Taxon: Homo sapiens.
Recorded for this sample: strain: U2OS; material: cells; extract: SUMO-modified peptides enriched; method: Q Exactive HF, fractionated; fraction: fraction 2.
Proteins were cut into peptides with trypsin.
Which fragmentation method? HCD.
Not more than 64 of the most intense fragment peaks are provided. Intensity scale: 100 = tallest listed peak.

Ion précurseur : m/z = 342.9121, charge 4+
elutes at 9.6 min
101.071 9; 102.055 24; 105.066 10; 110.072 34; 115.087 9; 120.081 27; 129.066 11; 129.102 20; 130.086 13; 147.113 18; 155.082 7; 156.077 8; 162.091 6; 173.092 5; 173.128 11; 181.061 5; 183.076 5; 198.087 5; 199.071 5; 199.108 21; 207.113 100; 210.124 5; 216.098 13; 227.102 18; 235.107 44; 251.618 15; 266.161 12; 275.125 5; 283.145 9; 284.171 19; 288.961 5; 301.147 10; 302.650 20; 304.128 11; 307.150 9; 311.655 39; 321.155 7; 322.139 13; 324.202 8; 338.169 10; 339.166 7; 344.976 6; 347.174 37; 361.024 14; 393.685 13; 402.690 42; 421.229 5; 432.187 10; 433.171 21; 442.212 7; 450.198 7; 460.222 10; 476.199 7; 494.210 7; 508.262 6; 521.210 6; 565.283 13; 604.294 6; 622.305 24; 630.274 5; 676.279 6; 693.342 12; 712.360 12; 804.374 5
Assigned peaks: immonium Q (101.07), immonium E (102.06), immonium H (110.07), immonium F (120.08), int AG (129.07), y1-H2O (129.10), y1-NH3 (130.09), y1 (147.11), int SQ-H2O (198.09), int PE-CO (199.11), a2 (207.11), int SQ (216.10), int PE (227.10), b2 (235.11), y2-H2O (266.16), int HH (275.13), y5 2+ (283.15), y2 (284.17), y6-H2O 2+ (302.65), b3-H2O (304.13), y9 3+ (307.15), y6 2+ (311.66), y12 4+ (321.16), b3 (322.14), y7-H2O 2+ (338.17), y7 2+ (347.17), y8-H2O 2+ (402.69), y3 (421.23), b4-H2O (432.19), b4-NH3 (433.17), b4 (450.20), y9 2+ (460.22), y4 (508.26), y5 (565.28), y6-H2O (604.29), y6 (622.31), y7 (693.34), y8-H2O (804.37)
Candidates:
1. SFSQPEAGGSHHK, probability 99%
PTMs: none; Monoisotopic mass: 1367.6218 Da; Precursor mass error: -1.8 ppm; Explained intensity: 78%; Neutral mass: 1367.619 Da; Order not shown by the fragments: P5-E6